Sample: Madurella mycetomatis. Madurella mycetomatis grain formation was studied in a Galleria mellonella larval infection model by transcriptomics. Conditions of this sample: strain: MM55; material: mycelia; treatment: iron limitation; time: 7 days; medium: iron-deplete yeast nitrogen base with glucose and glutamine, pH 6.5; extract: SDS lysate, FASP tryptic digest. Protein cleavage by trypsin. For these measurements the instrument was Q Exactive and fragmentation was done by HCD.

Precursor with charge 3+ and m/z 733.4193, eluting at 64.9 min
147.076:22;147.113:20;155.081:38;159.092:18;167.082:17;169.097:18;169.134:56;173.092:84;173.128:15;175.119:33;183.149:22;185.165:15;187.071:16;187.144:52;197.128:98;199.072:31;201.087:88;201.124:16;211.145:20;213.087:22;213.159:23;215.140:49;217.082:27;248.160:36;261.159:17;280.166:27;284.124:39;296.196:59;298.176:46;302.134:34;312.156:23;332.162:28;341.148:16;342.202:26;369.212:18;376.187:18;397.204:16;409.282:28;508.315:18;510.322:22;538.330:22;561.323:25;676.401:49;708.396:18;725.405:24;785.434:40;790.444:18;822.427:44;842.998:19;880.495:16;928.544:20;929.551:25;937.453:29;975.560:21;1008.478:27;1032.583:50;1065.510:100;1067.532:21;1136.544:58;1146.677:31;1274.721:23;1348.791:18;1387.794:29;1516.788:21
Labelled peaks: 147.11 -> y1+ +K; 248.16 -> y2+ +T; 508.32 -> y4+ +FI; 676.40 -> y6+ +PA; 790.44 -> y7+ +N; 975.56 -> y9+ +GK; 1032.58 -> y10+ +G; 1387.79 -> y13+ +LEL; 201.09 -> b2+ +AE; 302.13 -> b3+ +T; 284.12 -> b3-H2O+; 397.20 -> b4-H2O+; 173.09 -> a2+; 280.17 -> int(TPV-H2O); 296.20 -> int(PVV); 298.18 -> int(TPV); 342.20 -> int(VLE); 409.28 -> int(PVVL)
Best hit: AETLTPVVLELGGKNPAFITK
Confidence: 99%
Alternatives: nothing close
Theoretical neutral mass: 2197.2358 Da
Precursor error: +0.1 ppm
Share of listed intensity explained: 34%
From protein: Aldehyde dehydrogenase (MMYC01_201476, A0A175VV00)
Residues: 218-238
Organism: Madurella mycetomatis
Specificity: one end was not made by the enzyme
Order not shown by the fragments: A1-E2, L4-V8, L9-L11, G13-K14, P16-A17, F18-I19